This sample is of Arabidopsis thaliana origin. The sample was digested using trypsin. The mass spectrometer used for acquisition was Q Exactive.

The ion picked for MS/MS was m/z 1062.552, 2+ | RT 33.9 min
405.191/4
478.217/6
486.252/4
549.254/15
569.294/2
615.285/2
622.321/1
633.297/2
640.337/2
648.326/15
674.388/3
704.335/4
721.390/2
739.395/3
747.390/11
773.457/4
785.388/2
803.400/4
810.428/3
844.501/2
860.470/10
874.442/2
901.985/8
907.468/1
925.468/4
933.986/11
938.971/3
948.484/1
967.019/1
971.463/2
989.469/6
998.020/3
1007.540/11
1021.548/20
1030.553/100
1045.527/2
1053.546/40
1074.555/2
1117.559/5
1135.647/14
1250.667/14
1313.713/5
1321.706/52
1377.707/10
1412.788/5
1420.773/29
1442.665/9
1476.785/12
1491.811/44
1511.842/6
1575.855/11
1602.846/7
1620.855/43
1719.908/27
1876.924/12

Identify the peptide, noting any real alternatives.
EKM(+15.99)VEAVADKFIVVADDTK, probability 99%

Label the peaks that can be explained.
parent-CH4SO++ 1030.55 | y12 1321.71 | y14 1491.81 | y15 1620.86 | parent-H2O++ 1053.55 | y13 1420.77 | y16 1719.91 | y5 549.25 | y6 648.33 | y10 1135.65 | y11 1250.67 | b13 1476.79 | b17 1876.92 | b14 1575.86 | y17++ 933.99 | y9 1007.54 | y7 747.39 | y8 860.47 | b12 1377.71 | y17-CH4SO++ 901.99 | y15-H2O 1602.85 | y4 478.22 | b9 989.47 | b10 1117.56 | b13-CH4SO 1412.79 | b12-CH4SO 1313.71 | b7 803.40 | b6 704.34 | y17-NH3++ 925.47 | b17++ 938.97 | y18++ 998.02 | b5 633.30 | b7-H2O 785.39 | b5-CH4SO 569.29 | b5-H2O 615.29 | b6-CH4SO 640.34 | b9-H2O 971.46 | b8 874.44

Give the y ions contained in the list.
y4, y5, y6, y7, y8, y9, y10, y11, y12, y13, y14, y15, y16, y17 and y18.

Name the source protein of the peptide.
Probable ribose-5-phosphate isomerase 3, chloroplastic (RPI3, Q9S726), residues 149 to 167 (other genes whose proteins hold it: 1).